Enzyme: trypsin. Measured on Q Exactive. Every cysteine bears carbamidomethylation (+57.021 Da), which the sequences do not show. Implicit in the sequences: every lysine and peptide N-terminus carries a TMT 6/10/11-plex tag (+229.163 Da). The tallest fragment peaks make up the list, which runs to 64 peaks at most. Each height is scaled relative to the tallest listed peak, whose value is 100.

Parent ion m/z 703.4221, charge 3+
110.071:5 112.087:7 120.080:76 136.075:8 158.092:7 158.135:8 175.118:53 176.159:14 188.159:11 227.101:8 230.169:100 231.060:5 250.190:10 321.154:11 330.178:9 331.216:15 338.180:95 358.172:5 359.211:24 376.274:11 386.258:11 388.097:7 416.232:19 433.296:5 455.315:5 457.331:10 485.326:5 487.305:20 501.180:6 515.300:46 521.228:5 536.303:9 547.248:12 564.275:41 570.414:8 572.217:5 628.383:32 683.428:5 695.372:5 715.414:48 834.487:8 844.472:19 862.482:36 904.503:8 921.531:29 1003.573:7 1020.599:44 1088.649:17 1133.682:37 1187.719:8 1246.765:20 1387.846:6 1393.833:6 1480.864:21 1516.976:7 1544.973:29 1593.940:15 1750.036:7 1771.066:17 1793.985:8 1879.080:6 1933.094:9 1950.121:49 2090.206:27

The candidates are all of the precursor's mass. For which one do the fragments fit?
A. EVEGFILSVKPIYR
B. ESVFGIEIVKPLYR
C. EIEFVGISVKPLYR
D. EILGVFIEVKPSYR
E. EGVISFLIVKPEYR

E, i.e. EGVISFLIVKPEYR. Matched ions (b and y): 6 for A, 7 for B, 6 for C, 5 for D and 21 for E.

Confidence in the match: 0.99
Peaks accounted for: 230.169 is whole tag | 338.180 is y2 | 120.080 is imm. F | 175.118 is y1 | 715.414 is b5 | 515.300 is b3 | 1020.599 is y6 | 564.275 is y4 | 1133.682 is y7 | 862.482 is b6 | 628.383 is b4 | 921.531 is y5 | 1544.973 is b10 | 359.211 is b1 | 1480.864 is y10 | 1246.765 is y8 | 487.305 is a3 | 416.232 is b2 | 844.472 is b6-H2O | 1771.066 is b12 | 1088.649 is b8 | 331.216 is a1 | 1593.940 is y11 | 547.248 is y4-NH3 | 321.154 is y2-NH3 | 457.331 is internal VK | 834.487 is a6 | 1187.719 is b9 | 904.503 is y5-NH3 | 570.414 is internal IVK | 136.075 is imm. Y | 227.101 is internal PE | 158.092 is y1-NH3 | 1750.036 is y13 | 1516.976 is a10 | 112.087 is imm. R-NH3 | 1003.573 is y6-NH3 | 1393.833 is y9 | 455.315 is internal KP | 683.428 is internal VKPE